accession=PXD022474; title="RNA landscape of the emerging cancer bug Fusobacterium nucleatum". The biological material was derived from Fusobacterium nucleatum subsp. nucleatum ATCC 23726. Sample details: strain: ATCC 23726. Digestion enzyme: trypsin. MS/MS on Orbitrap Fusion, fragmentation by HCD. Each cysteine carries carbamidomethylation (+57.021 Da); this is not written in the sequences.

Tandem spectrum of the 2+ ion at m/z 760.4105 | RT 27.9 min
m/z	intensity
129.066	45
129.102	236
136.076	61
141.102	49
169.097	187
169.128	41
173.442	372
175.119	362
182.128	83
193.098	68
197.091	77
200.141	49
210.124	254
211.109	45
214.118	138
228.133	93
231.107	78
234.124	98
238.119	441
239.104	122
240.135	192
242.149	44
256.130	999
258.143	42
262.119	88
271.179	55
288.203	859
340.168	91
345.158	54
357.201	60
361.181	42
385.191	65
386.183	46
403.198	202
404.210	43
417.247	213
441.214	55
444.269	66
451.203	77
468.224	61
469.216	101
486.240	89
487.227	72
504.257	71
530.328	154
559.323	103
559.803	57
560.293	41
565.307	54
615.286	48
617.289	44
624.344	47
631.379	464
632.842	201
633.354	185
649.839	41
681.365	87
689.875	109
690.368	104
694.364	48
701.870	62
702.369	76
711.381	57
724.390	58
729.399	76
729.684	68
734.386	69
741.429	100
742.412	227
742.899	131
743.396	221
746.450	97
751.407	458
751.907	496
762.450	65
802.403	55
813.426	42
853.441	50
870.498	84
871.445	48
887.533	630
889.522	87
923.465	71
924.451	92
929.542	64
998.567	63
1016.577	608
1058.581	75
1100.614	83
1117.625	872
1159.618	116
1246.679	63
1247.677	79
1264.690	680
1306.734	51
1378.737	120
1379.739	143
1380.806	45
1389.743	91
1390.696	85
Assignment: none found
Neutral mass: 1518.806 Da